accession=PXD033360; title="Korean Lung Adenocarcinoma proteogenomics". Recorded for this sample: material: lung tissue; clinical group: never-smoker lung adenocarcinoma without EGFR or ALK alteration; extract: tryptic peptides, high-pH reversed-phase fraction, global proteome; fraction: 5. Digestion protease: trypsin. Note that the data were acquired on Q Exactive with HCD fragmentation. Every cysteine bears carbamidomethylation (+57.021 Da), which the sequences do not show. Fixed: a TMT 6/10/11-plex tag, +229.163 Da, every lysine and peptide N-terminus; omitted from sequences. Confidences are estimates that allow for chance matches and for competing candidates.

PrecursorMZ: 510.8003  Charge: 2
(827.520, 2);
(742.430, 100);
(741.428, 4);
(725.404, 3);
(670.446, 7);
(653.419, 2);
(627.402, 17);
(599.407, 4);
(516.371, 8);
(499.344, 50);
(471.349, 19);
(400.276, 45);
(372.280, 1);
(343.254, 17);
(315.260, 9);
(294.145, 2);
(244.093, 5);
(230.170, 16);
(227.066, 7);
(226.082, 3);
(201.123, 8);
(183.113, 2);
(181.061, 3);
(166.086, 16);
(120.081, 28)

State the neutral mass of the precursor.
1019.586 Da, from (m/z − 1.00728) × 2.

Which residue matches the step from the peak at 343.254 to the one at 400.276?
The interval measures 57.022 and matches glycine (G), residue mass 57.021.

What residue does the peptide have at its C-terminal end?
F (phenylalanine).

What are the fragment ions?
166.086 y1, 343.254 b1, 400.276 b2, 499.344 b3, 627.402 b4, 742.430 b5, 725.404 b5-17, 315.260 a1, 372.280 a2, 471.349 a3, 599.407 a4, 244.093 QD internal, 120.081 imm(F), 230.170 intact tag

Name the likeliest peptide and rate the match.
LGVQDLF
Confidence in the match: 0.99
Competing matches: none close